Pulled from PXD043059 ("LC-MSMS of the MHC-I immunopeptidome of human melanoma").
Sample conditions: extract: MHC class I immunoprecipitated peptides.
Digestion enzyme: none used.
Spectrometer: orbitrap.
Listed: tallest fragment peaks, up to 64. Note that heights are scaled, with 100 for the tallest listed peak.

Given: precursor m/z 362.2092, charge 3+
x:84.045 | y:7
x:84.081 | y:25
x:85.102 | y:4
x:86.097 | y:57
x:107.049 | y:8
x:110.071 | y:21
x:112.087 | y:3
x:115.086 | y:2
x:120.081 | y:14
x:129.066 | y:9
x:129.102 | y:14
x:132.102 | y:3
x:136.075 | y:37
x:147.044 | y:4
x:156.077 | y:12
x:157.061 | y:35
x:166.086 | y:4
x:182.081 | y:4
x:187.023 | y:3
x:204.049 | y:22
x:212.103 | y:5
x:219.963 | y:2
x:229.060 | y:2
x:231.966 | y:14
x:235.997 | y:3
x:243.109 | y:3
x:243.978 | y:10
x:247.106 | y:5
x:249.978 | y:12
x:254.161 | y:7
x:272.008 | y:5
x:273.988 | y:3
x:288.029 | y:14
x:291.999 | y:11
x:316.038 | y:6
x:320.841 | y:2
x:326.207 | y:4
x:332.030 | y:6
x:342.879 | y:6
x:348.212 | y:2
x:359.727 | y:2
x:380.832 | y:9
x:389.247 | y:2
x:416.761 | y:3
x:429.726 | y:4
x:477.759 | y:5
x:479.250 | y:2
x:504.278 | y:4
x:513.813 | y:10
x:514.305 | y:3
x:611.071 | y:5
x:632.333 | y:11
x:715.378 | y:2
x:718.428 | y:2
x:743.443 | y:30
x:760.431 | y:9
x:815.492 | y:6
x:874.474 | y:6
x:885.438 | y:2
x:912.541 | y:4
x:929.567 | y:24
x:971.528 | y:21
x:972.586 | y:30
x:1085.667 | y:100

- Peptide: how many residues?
  It has 9 residues.

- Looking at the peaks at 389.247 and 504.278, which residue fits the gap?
  Difference 115.031, in line with aspartate (D) (residue mass 115.027).

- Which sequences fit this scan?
  IPNKQDRTL (confident)

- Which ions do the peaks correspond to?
  y1 +L at 132.102, y3 +RT at 389.247, y4 +D at 504.278, y5 +Q at 632.333, y6 +K at 760.431, y7 +N at 874.474, y8 +P at 971.528, y8-NH3 2+ at 477.759, Imm-Q-NH3 at 84.045, Imm-K-NH3 at 84.081, Imm-L/I at 86.097, Imm-R-NH3 at 112.087

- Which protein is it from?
  Putative heat shock protein HSP 90-alpha A4 (HSP90AA4P, Q58FG1), residues 21 to 29 (other genes whose proteins hold it: 1).

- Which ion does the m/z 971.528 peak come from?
  At m/z 971.528 the ion is y8, which denotes the last 8 residues (PNKQDRTL), charge 1+.